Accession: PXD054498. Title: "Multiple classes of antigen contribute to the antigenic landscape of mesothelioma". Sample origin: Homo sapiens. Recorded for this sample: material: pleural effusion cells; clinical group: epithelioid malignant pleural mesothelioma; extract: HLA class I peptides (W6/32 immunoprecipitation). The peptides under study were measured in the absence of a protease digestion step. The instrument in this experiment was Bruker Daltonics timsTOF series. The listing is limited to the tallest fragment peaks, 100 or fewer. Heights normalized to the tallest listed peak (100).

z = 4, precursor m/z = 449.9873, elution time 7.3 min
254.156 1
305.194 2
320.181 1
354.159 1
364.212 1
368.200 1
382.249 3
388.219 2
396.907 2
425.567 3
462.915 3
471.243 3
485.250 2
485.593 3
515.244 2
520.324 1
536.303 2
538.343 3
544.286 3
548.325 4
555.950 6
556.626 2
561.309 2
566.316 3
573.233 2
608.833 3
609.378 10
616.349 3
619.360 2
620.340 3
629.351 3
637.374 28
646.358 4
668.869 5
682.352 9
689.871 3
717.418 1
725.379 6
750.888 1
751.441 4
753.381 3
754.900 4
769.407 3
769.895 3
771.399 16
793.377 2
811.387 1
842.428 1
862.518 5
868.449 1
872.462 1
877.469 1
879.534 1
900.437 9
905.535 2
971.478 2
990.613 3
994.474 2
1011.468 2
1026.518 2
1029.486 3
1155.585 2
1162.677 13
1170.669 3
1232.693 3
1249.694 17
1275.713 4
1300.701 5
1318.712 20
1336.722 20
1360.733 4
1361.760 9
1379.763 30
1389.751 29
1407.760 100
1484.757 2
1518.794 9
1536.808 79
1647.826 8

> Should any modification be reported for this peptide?
Modifications to report: none.

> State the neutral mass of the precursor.
1795.920 Da, calculated as (m/z − 1.00728) × 4.

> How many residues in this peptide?
17 residues long.

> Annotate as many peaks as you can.
b(2)+ +PR at 254.156, b(3)+ +K at 382.249, b(6)+ +PSA at 637.374, b(8)+ +PK at 862.518, b(9)+ +K at 990.613, b(11)+ +GD at 1162.677, b(11)+++ at 388.219, b(12)+ +S at 1249.694, b(13)+ +S at 1336.722, b(13)++ at 668.869, b(14)+ +A at 1407.760, b(15)+ +E at 1536.808, b(16)+++ +E at 555.950, b(5)-H2O+ at 548.325, b(6)-H2O+ at 619.360, b(6)-NH3+ at 620.340, b(7)-NH3+ at 717.418, b(12)-NH3+ at 1232.693, b(12)-H2O++ at 616.349, b(13)-H2O+ at 1318.712, b(14)-H2O+ at 1389.751, b(15)-H2O+ at 1518.794, b(16)-H2O+ at 1647.826, a(6)+ at 609.378, a(14)+ at 1379.763

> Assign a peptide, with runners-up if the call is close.
PRKPSAPKKGDSSAEEL [0.99]

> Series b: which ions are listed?
b2, b3, b6, b8, b9, b11, b12, b13, b14, b15 and b16.

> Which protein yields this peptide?
Large ribosomal subunit protein eL13 (RPL13, P26373), residues 128 to 144.

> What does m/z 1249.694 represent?
You are looking at b(12)+ at m/z 1249.694, which corresponds to the first 12 residues (PRKPSAPKKGDS), charge 1+.